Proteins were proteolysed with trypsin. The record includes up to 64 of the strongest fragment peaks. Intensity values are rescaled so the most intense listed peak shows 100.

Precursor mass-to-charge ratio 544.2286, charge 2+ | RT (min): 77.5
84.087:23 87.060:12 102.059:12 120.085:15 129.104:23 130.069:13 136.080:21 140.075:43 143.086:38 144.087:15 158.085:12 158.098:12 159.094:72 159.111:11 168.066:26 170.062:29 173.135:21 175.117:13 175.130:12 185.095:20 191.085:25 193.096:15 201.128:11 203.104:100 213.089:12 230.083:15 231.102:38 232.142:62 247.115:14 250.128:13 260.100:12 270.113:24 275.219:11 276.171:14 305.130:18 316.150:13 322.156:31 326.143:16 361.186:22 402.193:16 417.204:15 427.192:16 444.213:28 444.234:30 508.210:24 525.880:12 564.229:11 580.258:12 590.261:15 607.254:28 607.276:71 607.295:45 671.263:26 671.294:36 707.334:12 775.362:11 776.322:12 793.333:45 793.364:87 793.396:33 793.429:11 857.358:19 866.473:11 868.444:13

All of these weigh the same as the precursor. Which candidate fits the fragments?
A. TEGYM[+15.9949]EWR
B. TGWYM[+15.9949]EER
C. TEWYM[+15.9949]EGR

Final answer: C, TEWYM[+15.9949]EGR. How many b and y ions match? 3 for A, 2 for B and 7 for C.

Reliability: 99%
Interpreted peaks: immonium W = 159.094 | y1 = 175.117 | a2 = 203.104 | b2-H2O = 213.089 | b2 = 231.102 | y2 = 232.142 | y3 = 361.186 | y4 = 508.210 | y5 = 671.294 | y6-CH4SO = 793.364 | y6 = 857.358